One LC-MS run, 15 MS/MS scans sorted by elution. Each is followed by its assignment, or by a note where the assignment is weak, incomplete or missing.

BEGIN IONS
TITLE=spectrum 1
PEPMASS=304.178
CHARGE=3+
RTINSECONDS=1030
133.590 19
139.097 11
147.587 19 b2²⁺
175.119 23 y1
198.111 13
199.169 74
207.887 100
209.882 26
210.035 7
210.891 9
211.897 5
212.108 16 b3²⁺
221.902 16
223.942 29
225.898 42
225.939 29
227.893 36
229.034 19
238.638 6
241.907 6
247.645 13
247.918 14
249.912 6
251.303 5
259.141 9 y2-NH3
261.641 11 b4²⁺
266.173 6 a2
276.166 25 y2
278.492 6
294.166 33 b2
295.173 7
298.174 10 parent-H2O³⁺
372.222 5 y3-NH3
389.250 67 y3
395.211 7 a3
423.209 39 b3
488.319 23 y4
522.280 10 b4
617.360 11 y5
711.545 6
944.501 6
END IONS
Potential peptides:
- RHEVLTR | 99%

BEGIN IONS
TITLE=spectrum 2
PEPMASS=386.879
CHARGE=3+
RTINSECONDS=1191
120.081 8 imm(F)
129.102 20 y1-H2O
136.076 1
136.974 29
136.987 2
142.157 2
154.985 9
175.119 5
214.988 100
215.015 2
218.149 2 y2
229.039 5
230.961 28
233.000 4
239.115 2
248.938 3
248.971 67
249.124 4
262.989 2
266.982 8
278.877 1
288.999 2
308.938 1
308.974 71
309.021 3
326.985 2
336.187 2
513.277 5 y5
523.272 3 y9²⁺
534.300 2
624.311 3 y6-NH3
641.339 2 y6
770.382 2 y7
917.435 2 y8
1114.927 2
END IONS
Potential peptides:
- LKFEQGTHAK | 90%

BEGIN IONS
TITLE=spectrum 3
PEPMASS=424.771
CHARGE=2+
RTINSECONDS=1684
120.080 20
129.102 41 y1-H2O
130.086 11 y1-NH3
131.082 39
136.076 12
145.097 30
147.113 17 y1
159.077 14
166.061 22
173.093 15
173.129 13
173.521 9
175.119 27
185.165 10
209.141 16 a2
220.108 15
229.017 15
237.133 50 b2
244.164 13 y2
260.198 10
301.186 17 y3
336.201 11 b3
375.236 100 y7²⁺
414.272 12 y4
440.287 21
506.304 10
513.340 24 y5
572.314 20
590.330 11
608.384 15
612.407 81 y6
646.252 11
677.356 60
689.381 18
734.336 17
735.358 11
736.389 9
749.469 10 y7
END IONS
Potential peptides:
- VHVVIGPK | 99%

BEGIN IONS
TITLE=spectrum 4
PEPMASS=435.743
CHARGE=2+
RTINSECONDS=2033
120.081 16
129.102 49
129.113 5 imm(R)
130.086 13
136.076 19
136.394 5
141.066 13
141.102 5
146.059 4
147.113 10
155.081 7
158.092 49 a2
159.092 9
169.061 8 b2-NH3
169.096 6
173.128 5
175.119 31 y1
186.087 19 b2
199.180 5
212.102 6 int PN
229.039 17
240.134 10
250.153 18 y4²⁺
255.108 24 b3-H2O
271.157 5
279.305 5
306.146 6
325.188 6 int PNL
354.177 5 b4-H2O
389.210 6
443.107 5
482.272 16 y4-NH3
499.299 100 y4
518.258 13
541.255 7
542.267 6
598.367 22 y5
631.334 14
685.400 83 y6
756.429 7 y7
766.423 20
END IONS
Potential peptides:
- NASVPNLR | 99%

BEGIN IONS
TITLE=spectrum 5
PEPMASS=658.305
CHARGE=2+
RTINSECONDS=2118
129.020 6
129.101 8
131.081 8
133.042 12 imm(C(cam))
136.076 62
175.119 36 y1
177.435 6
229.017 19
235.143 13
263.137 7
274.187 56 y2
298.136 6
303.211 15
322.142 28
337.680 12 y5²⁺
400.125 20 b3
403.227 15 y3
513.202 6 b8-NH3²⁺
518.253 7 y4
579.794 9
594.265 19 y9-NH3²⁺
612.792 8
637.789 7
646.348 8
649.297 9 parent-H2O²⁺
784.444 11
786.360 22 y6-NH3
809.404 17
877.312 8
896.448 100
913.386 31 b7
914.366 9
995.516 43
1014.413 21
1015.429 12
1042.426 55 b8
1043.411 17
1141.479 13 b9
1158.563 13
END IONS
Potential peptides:
- [-17.0265]-QQC[+57.0215]IERDEVR | 99%

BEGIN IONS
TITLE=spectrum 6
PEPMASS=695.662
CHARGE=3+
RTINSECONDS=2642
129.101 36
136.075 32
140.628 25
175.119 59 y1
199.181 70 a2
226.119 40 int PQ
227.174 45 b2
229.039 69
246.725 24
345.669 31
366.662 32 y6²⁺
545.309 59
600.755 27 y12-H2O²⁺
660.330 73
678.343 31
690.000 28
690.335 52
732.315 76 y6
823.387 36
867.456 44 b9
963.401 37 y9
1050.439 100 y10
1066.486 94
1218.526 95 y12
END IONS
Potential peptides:
- LIAGAESPQPASGSSPSEEDR | 90%

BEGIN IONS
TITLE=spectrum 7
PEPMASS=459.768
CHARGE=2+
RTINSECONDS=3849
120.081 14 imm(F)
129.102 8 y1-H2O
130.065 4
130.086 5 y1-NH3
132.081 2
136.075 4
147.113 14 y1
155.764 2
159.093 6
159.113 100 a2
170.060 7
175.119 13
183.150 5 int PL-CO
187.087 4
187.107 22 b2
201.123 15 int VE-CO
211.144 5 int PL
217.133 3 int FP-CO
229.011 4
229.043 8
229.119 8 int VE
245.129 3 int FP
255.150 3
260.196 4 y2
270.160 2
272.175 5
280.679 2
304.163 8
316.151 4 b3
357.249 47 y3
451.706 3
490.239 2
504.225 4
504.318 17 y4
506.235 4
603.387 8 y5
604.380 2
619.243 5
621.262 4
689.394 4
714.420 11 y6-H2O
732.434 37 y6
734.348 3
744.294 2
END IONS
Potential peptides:
- SVEVFPLK | 99%

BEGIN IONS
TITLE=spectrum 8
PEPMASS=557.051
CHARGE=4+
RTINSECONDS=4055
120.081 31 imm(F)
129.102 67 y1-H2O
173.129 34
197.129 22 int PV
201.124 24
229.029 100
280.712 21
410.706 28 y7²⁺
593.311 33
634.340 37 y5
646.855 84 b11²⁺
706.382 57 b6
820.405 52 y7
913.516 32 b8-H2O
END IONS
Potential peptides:
- [-17.0265]-QRPEVIKPVFDLGETEEKK | 90%

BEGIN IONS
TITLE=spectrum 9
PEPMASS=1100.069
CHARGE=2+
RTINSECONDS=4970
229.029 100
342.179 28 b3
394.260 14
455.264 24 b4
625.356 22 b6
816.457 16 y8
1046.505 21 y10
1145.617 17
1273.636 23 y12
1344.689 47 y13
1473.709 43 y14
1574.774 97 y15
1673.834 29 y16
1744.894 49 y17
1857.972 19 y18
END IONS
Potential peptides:
- NVQLAVTEAQVDDEGGTLIAR | 90%

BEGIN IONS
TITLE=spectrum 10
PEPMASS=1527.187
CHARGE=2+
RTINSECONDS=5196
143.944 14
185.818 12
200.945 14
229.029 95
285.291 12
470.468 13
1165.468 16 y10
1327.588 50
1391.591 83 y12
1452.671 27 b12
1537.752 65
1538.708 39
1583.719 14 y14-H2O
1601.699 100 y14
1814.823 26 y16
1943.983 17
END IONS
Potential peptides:
- LLNQEEGEYYNVPIPEGDEEGNM[+15.9949]ELR | 60%

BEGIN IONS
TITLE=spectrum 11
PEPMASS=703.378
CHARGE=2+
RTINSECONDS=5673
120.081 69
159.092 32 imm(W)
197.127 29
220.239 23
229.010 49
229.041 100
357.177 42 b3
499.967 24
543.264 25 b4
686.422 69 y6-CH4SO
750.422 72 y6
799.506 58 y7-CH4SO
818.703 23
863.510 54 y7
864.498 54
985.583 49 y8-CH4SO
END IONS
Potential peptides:
- LDQWLTTM[+15.9949]LLR | 90%

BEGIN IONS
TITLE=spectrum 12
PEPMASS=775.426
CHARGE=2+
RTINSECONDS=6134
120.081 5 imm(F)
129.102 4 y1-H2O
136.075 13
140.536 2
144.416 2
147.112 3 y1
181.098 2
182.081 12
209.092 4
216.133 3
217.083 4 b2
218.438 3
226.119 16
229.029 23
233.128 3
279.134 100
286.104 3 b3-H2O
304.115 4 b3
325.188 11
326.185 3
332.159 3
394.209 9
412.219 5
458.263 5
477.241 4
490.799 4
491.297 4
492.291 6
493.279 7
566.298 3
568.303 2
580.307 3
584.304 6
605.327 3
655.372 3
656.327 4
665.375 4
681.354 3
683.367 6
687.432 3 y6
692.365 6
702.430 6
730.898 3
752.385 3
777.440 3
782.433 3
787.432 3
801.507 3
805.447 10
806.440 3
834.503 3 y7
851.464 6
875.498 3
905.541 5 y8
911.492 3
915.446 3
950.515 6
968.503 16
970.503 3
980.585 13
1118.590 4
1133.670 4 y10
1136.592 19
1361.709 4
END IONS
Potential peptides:
- SESLEVAFVTQLVK | 90%

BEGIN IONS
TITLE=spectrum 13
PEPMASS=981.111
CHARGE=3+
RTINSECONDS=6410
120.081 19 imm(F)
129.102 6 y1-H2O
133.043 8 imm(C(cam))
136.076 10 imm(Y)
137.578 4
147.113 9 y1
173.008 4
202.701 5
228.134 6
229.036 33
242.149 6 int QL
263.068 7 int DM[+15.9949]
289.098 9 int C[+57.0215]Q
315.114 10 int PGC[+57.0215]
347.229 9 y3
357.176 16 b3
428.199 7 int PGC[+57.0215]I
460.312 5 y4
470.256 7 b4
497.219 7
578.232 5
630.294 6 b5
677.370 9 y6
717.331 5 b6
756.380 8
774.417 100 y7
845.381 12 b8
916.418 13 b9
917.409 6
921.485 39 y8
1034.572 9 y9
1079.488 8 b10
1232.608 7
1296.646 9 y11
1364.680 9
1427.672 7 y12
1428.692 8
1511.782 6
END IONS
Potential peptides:
- VEQLC[+57.0215]SGAAYC[+57.0215]QFMDM[+15.9949]LFPGC[+57.0215]ISLK | 80%
- VEQLC[+57.0215]SGAAYC[+57.0215]QFM[+15.9949]DMLFPGC[+57.0215]ISLK | 15%
The fragments leave the site open.

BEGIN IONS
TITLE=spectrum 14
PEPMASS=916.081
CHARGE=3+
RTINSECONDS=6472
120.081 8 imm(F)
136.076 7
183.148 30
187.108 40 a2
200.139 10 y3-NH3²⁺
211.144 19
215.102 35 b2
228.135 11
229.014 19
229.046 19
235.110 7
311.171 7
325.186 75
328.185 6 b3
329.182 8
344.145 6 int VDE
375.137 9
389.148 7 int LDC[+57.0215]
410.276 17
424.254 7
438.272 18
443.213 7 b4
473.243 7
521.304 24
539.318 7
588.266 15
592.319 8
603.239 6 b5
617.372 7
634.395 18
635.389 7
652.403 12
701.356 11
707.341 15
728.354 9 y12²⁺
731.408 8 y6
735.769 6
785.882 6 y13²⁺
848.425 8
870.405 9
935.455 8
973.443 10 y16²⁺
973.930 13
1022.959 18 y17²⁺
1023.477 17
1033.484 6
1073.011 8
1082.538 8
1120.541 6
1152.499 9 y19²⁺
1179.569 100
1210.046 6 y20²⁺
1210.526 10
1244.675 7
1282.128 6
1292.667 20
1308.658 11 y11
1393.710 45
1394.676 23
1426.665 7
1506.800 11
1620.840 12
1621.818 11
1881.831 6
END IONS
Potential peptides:
- DVLDC[+57.0215]VVDEMDFSTM[+15.9949]ELDEALRK | 85%

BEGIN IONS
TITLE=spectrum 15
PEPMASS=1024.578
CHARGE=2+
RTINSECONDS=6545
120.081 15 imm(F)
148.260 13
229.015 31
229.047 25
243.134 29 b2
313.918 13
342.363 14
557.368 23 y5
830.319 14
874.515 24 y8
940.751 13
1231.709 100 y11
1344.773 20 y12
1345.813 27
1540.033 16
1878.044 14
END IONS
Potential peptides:
- ELFNSIIPLFGPYPSLLK | 90%

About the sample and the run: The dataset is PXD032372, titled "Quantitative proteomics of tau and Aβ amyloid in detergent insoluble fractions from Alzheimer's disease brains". The biological source of the sample is Homo sapiens. The sample: material: frontal cortex; clinical group: Alzheimer's disease. Proteins were subjected to digestion with trypsin. Data were collected with HCD fragmentation on Orbitrap Eclipse.